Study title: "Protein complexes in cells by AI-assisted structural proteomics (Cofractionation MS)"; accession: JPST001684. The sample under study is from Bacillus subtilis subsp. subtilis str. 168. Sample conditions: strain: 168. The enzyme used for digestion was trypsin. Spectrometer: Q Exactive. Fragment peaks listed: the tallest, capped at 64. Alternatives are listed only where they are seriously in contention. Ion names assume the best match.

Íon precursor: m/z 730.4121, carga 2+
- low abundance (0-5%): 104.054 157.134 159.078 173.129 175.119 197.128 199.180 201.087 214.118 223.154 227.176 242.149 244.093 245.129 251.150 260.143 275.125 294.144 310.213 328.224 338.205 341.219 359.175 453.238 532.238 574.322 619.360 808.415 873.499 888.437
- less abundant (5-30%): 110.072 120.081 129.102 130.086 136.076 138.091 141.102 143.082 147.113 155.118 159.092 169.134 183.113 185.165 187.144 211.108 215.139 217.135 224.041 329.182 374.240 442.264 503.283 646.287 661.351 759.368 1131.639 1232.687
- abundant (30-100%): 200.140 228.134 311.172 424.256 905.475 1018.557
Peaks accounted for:
147.113,y1
374.240,y3
503.283,y4
574.322,y5
661.351,y6
808.415,y7
905.475,y8
453.238,y8²⁺
1018.557,y9
1131.639,y10
1232.687,y11
228.134,b2
329.182,b3
442.264,b4
129.102,y1-H2O
130.086,y1-NH3
888.437,y8-NH3
211.108,b2-NH3
311.172,b3-H2O
424.256,b4-H2O
200.140,a2
159.078,SA internal
187.144,IT-CO internal
197.128,IT-H2O internal
199.180,IL-CO internal
201.087,AE internal
215.139,IT internal
217.135,PF-CO internal
227.176,IL internal
244.093,EN internal
245.129,PF internal
310.213,ITI-H2O internal
328.224,ITI internal
532.238,PFSAE internal
646.287,PFSAEN internal
120.081,immonium F
Leading candidate: NITILPFSAENIK, probability 0.99
PTMs: none
Monoisotopic mass: 1458.8082 Da
Bond coverage: 10 of 12
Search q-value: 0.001
Species: Bacillus subtilis
Precursor neutral mass: 1458.810 Da